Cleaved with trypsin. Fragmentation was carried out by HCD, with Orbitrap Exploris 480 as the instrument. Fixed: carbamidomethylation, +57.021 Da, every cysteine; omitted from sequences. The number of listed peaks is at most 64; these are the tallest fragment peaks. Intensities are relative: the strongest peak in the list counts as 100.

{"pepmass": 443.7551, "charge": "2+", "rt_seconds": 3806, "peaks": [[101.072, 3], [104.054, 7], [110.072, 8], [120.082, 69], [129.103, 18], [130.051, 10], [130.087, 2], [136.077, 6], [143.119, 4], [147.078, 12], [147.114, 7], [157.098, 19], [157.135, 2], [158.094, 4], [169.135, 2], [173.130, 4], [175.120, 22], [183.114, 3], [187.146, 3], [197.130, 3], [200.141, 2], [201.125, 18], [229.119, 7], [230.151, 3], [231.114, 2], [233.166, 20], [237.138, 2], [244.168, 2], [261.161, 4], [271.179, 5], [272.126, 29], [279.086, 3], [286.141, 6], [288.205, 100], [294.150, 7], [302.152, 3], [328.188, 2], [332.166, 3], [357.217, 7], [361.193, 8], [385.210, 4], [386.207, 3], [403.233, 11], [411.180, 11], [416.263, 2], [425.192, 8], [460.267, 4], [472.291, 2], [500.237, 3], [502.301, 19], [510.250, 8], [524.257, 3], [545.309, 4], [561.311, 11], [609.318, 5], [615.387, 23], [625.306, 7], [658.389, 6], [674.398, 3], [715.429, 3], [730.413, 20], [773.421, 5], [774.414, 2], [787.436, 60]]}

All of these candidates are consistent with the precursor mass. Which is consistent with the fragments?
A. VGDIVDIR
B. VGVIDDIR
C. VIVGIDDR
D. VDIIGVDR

Answer: A
The counts of b and y ions that match are 10 for A, 6 for B, 2 for C and 3 for D.

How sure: 99%
Labelled peaks: a2 at 129.103 | b2 at 157.098 | y1-NH3 at 158.094 | y1 at 175.120 | y2-NH3 at 271.179 | b3 at 272.126 | internal GDI at 286.141 | y2 at 288.205 | internal DIV at 328.188 | a4 at 357.217 | b4 at 385.210 | y3-NH3 at 386.207 | y3 at 403.233 | y4 at 502.301 | y5 at 615.387 | y6 at 730.413 | y7 at 787.436
Probably mixed in: LDIEIQR, 2+, precursor 443.76. Ions: b2 at 229.119 | y3 at 416.263 | y4 at 545.309 | y5 at 658.389 | y6 at 773.421